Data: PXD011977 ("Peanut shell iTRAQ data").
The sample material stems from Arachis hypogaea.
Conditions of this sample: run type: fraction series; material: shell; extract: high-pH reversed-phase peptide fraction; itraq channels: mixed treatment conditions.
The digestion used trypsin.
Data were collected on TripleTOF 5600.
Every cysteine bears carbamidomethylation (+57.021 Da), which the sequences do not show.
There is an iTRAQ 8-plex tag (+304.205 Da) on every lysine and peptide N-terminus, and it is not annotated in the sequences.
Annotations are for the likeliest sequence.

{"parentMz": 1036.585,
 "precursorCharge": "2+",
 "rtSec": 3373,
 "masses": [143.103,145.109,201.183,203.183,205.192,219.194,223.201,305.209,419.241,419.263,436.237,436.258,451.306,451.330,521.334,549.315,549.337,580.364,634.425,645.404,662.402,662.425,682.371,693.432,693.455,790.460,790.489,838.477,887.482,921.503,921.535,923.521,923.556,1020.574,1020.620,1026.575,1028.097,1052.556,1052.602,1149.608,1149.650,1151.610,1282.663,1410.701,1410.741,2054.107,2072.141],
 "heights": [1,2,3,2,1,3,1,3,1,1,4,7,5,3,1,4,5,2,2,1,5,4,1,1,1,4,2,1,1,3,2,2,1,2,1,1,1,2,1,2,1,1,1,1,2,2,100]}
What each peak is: b1 = 436.26 | a2 = 521.33 | b2 = 549.34 | y2 = 580.36 | a3 = 634.43 | b3 = 662.43 | y3 = 693.46 | b4 = 790.49 | b5 = 921.54 | y5 = 923.52 | b6 = 1020.57 | y6 = 1052.60 | b7 = 1149.65 | y8 = 1282.66 | y9 = 1410.74
Suggested sequence: MLIQMVETELEK - 99%
Modifications: only the fixed ones; Molecular formula: C77[13C]14H158N20[15N]2O27S2; Neutral mass: 2071.155 Da